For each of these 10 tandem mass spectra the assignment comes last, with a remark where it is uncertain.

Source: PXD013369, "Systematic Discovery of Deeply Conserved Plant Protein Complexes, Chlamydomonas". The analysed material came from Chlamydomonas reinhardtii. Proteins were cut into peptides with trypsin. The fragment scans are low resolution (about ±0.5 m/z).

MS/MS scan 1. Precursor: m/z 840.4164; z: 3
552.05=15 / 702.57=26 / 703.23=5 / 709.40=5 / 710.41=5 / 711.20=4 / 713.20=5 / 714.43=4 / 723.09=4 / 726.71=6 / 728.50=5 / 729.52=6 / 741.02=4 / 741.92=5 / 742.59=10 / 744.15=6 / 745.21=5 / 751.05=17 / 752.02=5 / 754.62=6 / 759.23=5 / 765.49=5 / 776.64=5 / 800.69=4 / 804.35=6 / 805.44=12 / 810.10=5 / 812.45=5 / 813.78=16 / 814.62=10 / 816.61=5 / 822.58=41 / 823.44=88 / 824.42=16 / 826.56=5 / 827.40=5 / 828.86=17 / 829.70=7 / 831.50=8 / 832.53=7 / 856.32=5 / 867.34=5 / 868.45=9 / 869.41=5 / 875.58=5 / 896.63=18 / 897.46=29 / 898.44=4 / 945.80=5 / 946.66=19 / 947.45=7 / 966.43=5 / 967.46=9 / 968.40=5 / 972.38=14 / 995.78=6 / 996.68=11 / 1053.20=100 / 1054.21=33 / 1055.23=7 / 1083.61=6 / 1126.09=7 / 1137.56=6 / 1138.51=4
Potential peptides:
1. SLNTIVVFSNDPEPC(cam)GPATAPGFK selected as M+1 | uncertain
Precursor neutral mass: 2518.227 Da (M+1 peak)
What each peak is:
822.58,y16^2+
896.63,y17^2+
552.05,y11^2+

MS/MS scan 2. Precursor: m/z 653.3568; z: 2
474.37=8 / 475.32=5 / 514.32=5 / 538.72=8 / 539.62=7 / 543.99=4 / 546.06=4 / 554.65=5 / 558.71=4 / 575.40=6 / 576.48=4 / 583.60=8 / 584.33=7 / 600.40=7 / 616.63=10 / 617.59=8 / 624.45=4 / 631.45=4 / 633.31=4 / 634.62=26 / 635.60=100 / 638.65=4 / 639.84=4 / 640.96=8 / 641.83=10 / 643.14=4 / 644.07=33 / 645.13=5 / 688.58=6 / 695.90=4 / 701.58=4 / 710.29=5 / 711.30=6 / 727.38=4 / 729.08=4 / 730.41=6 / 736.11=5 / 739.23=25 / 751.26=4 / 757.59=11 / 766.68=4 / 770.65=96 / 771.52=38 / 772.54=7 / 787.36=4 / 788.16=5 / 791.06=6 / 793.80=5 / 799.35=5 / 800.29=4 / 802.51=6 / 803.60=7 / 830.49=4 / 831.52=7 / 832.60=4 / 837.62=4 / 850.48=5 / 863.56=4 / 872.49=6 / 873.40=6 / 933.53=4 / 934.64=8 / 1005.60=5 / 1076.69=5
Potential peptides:
1. DIAAMNLTSVLR selected as M+2 | outside chance
Precursor neutral mass: 1304.699 Da (M+2 peak)
What each peak is:
616.63,b6
538.72,y10^2+
474.37,y4
688.58,y6
575.40,y5
830.49,b8
933.53,y8

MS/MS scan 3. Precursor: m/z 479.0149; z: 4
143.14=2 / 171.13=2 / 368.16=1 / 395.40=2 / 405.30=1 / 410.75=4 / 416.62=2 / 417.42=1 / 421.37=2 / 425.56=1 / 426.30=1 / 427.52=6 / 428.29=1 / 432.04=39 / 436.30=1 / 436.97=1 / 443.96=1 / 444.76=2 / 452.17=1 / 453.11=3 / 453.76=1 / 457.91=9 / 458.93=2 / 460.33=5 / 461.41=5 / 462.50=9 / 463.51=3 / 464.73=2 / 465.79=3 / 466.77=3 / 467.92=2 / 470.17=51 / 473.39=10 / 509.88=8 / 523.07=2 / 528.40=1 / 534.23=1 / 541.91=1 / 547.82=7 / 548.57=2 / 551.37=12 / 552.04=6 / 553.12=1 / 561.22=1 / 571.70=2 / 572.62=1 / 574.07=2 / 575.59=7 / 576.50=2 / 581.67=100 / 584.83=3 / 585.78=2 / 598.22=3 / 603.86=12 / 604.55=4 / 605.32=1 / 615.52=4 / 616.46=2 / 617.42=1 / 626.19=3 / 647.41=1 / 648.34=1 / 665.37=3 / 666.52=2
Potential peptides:
1. GLTNTPVKGVGVQGGSRER selected as M+1 | secure
Mods: none
Intensity explained: 52%
Precursor neutral mass: 1912.030 Da (M+1 peak)
What each peak is:
581.67,y17^3+
470.17,y14-H2O^3+ or b5-NH3
551.37,y11^2+
473.39,y9^2+
509.88,y15^3+
460.33,y3
615.52,y12^2+
604.55,y5
171.13,b2
523.07,y10^2+

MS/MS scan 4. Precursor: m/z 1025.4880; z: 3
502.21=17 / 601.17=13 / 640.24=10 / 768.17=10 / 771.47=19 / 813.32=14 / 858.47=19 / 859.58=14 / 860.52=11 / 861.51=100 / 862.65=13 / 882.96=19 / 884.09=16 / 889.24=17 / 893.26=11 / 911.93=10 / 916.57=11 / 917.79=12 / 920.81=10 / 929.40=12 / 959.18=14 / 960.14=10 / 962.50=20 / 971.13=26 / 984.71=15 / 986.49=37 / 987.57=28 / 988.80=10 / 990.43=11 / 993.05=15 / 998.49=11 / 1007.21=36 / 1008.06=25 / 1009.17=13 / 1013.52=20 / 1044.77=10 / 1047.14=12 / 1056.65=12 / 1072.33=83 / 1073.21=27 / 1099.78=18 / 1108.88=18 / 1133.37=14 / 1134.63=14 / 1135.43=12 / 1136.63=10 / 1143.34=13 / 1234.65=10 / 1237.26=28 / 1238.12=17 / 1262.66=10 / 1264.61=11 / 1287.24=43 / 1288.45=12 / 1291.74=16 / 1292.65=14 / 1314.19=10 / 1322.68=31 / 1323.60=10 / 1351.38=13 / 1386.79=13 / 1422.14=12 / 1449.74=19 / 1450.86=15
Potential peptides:
1. SHVMEN(deam)SGGAGGAAAAGAGAGTGTFGASGLVAGAAGR | favoured
2. SHVMENSGGAGGAAAAGAGAGTGTFGASGLVAGAAGR selected as M+1 | outside chance
Precursor neutral mass: 3073.442 Da
What each peak is for the first candidate:
1287.24,b31^2+
986.49,y12
1322.68,b32^2+
987.57,y12 iso1
771.47,y9
1449.74,y17
858.47,y10
1108.88,b27^2+
889.24,y22^2+
502.21,y6
1291.74,y15
813.32,b20^2+
1292.65,y15 iso1
1386.79,b34^2+
1351.38,b33^2+
1422.14,b35^2+
929.40,y11
920.81,b23^2+
1234.65,y14
911.93,b23-H2O^2+

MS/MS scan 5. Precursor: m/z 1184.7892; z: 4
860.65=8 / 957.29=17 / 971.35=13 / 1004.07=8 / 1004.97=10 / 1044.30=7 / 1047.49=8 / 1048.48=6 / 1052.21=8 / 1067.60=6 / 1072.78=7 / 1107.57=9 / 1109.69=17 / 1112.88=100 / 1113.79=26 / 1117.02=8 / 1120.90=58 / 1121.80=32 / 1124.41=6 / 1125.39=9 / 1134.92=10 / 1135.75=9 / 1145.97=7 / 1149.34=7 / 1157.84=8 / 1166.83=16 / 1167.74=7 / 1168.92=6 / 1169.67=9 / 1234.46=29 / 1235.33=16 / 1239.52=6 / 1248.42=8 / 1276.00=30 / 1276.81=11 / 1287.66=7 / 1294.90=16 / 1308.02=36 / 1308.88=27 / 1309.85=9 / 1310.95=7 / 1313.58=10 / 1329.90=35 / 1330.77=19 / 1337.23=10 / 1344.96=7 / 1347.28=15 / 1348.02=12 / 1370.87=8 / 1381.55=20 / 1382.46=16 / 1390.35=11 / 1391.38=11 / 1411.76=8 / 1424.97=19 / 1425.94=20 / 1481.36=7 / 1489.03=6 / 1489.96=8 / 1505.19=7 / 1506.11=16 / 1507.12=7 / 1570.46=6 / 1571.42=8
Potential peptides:
1. VTSGHYEC(cam)IFSQGEYQSFFLNPFTDGGVYTQFTQC(cam)TQPHR selected as M+2 | outside chance
2. VTSGHYEC(cam)IFSQGEYQSFFLN(deam)PFTDGGVYTQFTQC(cam)TQPHR selected as M+1 | outside chance
3. VTSGHYEC(cam)IFSQGEYQSFFLNPFTDGGVYTQFTQ(deam)C(cam)TQPHR selected as M+1 | outside chance
4. VTSGHYEC(cam)IFSQGEYQSFFLNPFTDGGVYTQFTQC(cam)TQ(deam)PHR selected as M+1 | outside chance
Precursor neutral mass: 4735.128 Da (M+2 peak)
What each peak is for the first candidate:
1120.90,y19^2+
1308.02,y22^2+
1234.46,y21^2+
1381.55,y23^2+ or a12
1424.97,y24^2+
1047.49,b9
1248.42,b21^2+
1411.76,b24-H2O^2+
1489.03,y25^2+
1570.46,y26^2+
1048.48,b9 iso1

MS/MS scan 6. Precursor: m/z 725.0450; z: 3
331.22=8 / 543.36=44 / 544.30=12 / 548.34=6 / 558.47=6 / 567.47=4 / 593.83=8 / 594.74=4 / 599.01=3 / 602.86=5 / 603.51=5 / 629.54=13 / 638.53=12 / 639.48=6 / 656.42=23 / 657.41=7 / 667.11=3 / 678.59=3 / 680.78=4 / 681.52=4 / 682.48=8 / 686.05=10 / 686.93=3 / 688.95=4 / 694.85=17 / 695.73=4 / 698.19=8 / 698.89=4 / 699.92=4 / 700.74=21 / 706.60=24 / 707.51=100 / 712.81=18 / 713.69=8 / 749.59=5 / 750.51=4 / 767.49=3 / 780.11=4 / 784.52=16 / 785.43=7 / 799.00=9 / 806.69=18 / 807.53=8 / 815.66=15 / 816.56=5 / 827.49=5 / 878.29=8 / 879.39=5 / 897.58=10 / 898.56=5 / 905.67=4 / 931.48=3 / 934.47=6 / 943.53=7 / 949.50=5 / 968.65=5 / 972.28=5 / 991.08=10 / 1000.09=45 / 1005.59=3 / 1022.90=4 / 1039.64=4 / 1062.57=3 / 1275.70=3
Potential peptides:
1. GATYDEVAAALAAALQLPDPSK selected as M+1 | secure
Mods: none
Intensity explained: 41%
Precursor neutral mass: 2172.113 Da (M+1 peak)
What each peak is:
543.36,y5
656.42,y6
806.69,b17-H2O^2+
694.85,b15^2+
784.52,y7
815.66,b17^2+
629.54,b14-H2O^2+
544.30,y5 iso1
638.53,b14^2+
686.05,b15-H2O^2+
897.58,y8
331.22,y3
593.83,b13-H2O^2+
657.41,y6 iso1
785.43,y7 iso1
602.86,b13^2+
898.56,y8 iso1
972.28,y19^2+
968.65,y9
949.50,b10
567.47,b12^2+
1039.64,y10
1275.70,b14
767.49,y7-NH3
931.48,b10-H2O
1062.57,b11

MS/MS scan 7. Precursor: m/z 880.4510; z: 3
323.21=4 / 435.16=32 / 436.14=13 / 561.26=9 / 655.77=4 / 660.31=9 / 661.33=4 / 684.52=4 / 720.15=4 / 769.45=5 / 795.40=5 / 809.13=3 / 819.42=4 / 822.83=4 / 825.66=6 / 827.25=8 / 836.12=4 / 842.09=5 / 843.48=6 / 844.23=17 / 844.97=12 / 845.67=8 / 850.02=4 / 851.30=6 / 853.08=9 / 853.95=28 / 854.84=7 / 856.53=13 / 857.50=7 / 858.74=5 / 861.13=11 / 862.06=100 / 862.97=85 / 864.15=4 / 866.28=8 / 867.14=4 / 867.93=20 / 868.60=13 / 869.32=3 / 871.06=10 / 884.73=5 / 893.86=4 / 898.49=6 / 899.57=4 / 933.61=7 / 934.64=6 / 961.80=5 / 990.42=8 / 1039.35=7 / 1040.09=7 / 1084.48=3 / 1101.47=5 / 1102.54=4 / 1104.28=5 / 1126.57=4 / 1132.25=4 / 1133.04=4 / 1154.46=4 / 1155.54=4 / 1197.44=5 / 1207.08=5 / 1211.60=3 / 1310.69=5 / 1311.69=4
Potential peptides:
1. GGEGGLLAELDAAGVGAVQEALVEDAAR selected as M+1 | probable
Mods: none
Intensity explained: 12%
Precursor neutral mass: 2638.331 Da (M+1 peak)
What each peak is:
844.23,y8
660.31,y6
561.26,y5
990.42,b22^2+
933.61,b21^2+
1101.47,y10
1102.54,y10 iso1
1154.46,b13
684.52,b16^2+
661.33,y6 iso1
1211.60,b14

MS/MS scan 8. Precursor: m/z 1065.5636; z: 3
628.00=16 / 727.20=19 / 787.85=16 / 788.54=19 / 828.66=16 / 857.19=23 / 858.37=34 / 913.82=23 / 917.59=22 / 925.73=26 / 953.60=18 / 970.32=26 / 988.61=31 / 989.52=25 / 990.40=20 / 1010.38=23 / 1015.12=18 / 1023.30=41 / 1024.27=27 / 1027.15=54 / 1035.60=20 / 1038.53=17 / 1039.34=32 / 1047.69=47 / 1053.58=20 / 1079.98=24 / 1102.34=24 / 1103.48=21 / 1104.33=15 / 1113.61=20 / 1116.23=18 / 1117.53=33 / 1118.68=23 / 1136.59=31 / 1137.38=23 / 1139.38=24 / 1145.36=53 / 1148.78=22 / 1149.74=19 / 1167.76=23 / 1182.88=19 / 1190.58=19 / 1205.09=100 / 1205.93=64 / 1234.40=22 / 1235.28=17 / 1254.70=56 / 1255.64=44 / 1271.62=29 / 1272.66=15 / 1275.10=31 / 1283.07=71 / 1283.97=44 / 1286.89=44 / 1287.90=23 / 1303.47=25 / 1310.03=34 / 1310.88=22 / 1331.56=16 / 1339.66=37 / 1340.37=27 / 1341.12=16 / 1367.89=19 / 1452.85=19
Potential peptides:
1. DTGEILGVHIIGLHAADLIHEASN(deam)AIATGQR selected as M+1 | favoured
2. DTGEILGVHIIGLHAADLIHEASNAIATGQR selected as M+2 | outside chance
3. DTGEILGVHIIGLHAADLIHEASNAIATGQ(deam)R selected as M+1 | outside chance
Precursor neutral mass: 3193.669 Da (M+1 peak)
What each peak is for the first candidate:
1205.09,y23^2+
1283.07,y25^2+
1254.70,y24^2+
1027.15,y30^3+
1023.30,y20^2+
1339.66,y26^2+
1275.10,b25^2+
1136.59,y22^2+
970.32,b19^2+
1079.98,y21^2+
913.82,b18^2+
857.19,b17^2+
1148.78,b11
1035.60,b10
1149.74,b11 iso1
1038.53,b20^2+

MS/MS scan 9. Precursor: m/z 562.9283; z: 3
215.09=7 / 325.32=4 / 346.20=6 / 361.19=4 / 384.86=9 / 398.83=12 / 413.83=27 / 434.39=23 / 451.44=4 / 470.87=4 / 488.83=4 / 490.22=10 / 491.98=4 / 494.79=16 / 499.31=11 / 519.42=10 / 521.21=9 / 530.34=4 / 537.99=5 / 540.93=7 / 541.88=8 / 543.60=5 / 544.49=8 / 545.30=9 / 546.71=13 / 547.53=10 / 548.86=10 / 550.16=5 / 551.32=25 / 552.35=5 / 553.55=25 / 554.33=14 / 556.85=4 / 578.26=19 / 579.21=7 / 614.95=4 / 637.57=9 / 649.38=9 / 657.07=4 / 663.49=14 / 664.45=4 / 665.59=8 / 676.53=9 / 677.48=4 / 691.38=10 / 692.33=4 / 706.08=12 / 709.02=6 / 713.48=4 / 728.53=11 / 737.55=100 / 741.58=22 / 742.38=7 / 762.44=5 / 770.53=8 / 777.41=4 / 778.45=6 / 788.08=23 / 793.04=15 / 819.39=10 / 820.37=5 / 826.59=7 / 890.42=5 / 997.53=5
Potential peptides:
1. GFAHVHFANDNDVDK selected as M+1 | secure
Mods: none
Intensity explained: 26%
Precursor neutral mass: 1685.763 Da (M+1 peak)
What each peak is:
434.39,b8^2+
741.58,y13^2+
494.79,y13^3+
663.49,b12^2+
706.08,y12^2+
398.83,b7^2+
519.42,y9^2+
819.39,y7
548.86,b10^2+
637.57,y11^2+
649.38,b6
770.53,b14^2+
890.42,y8
820.37,y7 iso1
325.32,b6^2+
361.19,y3

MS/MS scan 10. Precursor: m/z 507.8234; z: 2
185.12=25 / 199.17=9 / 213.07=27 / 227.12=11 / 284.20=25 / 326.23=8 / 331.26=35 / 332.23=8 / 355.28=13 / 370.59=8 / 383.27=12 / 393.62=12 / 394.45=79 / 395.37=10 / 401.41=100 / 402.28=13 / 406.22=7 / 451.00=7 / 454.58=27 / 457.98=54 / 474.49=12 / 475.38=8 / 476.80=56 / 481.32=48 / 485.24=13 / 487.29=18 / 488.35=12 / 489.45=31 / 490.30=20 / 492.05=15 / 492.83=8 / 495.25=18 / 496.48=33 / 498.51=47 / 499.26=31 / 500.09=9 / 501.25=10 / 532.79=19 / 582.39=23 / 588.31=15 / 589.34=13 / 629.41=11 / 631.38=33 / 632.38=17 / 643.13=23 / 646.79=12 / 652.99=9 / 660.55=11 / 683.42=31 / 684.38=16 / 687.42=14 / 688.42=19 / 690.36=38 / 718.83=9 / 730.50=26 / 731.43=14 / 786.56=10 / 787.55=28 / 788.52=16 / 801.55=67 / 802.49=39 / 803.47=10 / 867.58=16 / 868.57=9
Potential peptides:
1. VLAVKGDLAK selected as M+1 | secure
Mods: none
Intensity explained: 43%
Precursor neutral mass: 1013.632 Da (M+1 peak)
What each peak is:
401.41,y8^2+
801.55,y8
457.98,y9^2+
498.51,prec-H2O^2+
802.49,y8 iso1
331.26,y3
631.38,y6
683.42,b7
213.07,b2
730.50,y7
185.12,a2
284.20,b3
632.38,y6 iso1
867.58,b9
684.38,b7 iso1
731.43,y7 iso1
355.28,a4
485.24,y5-H2O
383.27,b4
868.57,b9 iso1